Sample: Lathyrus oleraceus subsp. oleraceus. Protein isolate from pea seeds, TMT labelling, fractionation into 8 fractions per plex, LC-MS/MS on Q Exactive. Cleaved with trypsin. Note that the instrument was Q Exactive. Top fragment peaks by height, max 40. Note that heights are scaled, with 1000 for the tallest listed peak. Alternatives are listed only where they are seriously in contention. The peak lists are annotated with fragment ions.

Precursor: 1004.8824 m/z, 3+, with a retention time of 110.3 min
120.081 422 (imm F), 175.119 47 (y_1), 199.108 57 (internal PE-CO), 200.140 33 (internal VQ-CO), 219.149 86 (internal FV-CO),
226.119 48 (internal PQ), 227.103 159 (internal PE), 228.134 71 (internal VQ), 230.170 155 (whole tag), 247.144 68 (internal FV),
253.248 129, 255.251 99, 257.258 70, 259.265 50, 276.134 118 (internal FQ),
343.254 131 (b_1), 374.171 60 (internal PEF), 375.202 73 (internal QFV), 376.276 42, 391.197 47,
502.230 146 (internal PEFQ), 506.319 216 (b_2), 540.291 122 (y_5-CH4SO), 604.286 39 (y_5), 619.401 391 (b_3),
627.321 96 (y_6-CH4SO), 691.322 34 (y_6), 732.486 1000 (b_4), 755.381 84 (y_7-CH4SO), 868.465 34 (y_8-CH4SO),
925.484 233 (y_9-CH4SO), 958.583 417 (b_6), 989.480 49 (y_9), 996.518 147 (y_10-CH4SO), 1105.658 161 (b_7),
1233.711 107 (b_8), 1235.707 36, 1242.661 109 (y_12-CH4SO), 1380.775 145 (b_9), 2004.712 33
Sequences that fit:
* [TMT6plex]-IYLLPEFQFVQVFVAGIQSPQM[Oxidation]GR (0.99)
Modifications: a TMT 6/10/11-plex tag on the N-terminus and oxidation on M22
Monoisotopic mass: 3011.6146 Da
Precursor error: +3.6 ppm
Intensity explained: 91%
Cleavages seen: 12 of 23
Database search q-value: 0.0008